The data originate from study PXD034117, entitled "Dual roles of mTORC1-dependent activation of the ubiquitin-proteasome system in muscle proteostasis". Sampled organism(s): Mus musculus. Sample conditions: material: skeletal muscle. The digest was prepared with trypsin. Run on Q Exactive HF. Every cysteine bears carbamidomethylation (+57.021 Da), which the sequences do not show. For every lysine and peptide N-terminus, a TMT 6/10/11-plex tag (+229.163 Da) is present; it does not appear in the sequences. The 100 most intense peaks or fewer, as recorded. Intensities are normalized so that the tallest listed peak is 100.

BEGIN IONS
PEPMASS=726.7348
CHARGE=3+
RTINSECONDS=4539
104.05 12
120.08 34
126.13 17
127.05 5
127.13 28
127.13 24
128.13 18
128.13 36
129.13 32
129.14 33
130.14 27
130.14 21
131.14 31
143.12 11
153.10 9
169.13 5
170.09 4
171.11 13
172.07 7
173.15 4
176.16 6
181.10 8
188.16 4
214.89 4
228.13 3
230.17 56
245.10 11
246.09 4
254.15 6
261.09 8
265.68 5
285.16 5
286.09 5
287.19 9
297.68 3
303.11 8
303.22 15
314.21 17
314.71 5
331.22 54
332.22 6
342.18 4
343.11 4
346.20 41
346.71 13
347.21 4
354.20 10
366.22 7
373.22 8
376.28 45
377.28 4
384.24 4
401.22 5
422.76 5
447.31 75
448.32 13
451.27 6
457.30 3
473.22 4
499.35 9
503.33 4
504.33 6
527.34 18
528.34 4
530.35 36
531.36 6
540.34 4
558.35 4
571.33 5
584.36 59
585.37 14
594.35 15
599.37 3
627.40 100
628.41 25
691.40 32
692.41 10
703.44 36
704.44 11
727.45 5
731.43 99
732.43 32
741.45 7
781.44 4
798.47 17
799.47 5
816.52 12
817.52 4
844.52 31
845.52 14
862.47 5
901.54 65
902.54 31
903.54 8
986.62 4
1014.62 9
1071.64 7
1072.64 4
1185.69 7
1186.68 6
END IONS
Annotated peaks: y1 +K at 376.28, y2 +A at 447.31, y3 +M[Oxidation] at 594.35, y3(2+) at 297.68, y4 +P at 691.40, y4(2+) at 346.20, y6 +GN at 862.47, b1 +T at 331.22, b3 +PV at 527.34, b4 +G at 584.36, b5 +F at 731.43, b6 +I at 844.52, b7 +G at 901.54, b8 +L at 1014.62, b9 +G at 1071.64, b10 +N at 1185.69, y3-CH4SO at 530.35, y3-CH4SO(2+) at 265.68, y4-CH4SO at 627.40, y4-CH4SO(2+) at 314.21, y5-CH4SO at 741.45, y6-CH4SO at 798.47, a1 at 303.22, a3 at 499.35, a5 at 703.44, a6 at 816.52, a8 at 986.62, internal-IG-CO at 143.12, internal-IG at 171.11, internal-GN at 172.07, internal-GLG at 228.13, internal-PM[Oxidation] at 245.10, internal-NM at 246.09, internal-PVG at 254.15, internal-LGN at 285.16, internal-GNM at 303.11, internal-GLGN at 342.18, internal-PVGF at 401.22, internal-PVGFIG at 571.33, imm(M) at 104.05, imm(F) at 120.08, intact tag at 230.17, reporter ion at 126.13, reporter ion at 127.13, reporter ion at 127.13, reporter ion at 128.13, reporter ion at 128.13, reporter ion at 129.13, reporter ion at 129.14, reporter ion at 130.14, reporter ion at 130.14, reporter ion at 131.14, y4-CH4SO(2+) iso1 at 314.71, b1 iso1 at 332.22, y4(2+) iso1 at 346.71, y4(2+) iso2 at 347.21, y1 iso1 at 377.28, y2 iso1 at 448.32, b3 iso1 at 528.34, y3-CH4SO iso1 at 531.36, b4 iso1 at 585.37, y4-CH4SO iso1 at 628.41, y4 iso1 at 692.41, a5 iso1 at 704.44, b5 iso1 at 732.43, y6-CH4SO iso1 at 799.47, a6 iso1 at 817.52, b6 iso1 at 845.52, b7 iso1 at 902.54, b7 iso2 at 903.54, b9 iso1 at 1072.64, b10 iso1 at 1186.68
First choice: TPVGFIGLGNMGNPM[Oxidation]AK
P(correct): 0.99
Formula: C91[13C]8H162N22[15N]2O26S2 | Theoretical neutral mass: 2177.1743 Da | Error: +3.8 ppm | Explained intensity: 91% | Backbone bonds with an ion: 14 of 16 | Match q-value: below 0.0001 | Protein match: 3-hydroxyisobutyrate dehydrogenase, mitochondrial (Hibadh, Q99L13) | Protein's organism: Mus musculus | Neutral mass: 2177.183 Da | Order not fixed by the main ion series: P2-V3, G12-N13